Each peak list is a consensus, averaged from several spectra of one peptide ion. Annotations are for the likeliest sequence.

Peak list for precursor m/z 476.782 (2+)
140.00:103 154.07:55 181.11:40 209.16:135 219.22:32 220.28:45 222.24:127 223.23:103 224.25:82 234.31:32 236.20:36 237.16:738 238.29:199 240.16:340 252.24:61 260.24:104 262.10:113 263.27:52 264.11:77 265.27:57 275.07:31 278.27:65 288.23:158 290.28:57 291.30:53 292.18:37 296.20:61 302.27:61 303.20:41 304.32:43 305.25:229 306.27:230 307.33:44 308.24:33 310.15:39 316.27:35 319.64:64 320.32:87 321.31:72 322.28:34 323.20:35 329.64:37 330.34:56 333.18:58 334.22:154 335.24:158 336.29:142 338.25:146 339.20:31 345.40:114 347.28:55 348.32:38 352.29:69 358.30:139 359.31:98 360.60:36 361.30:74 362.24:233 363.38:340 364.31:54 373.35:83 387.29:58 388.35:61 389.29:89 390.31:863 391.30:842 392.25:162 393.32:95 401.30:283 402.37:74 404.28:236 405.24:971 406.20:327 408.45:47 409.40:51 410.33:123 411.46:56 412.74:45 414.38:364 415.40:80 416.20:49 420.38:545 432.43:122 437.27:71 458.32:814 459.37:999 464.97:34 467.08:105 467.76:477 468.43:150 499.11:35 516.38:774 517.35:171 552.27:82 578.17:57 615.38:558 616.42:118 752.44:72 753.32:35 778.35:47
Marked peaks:
ion	m/z
y2	288.23
y3	401.30
y4	516.38
y5	615.38
y6	752.44
y7^2	420.38
b3	338.25
b4	437.27
b5	552.27
b7	778.35
b3-H2O	320.32
a3	310.15
precursor-H2O^2	467.76
y3 13C	402.37
y4 13C	517.35
y5 13C	616.42
y6 13C	753.32
Candidate: LSHVDLLR, probability 99%
Modified residues: none
Formula: C42H73N13O12
Calculated monoisotopic mass: 951.5502 Da
Share of listed intensity explained: 23%
Bond coverage: 7 of 7
Source protein: Aminopeptidase N (M1AAP, O96935)
Residues: 541-548
Species: Plasmodium falciparum

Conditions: The sample material stems from Plasmodium falciparum. Frag. method: CID. Expect fragment mass errors of up to 0.5 m/z.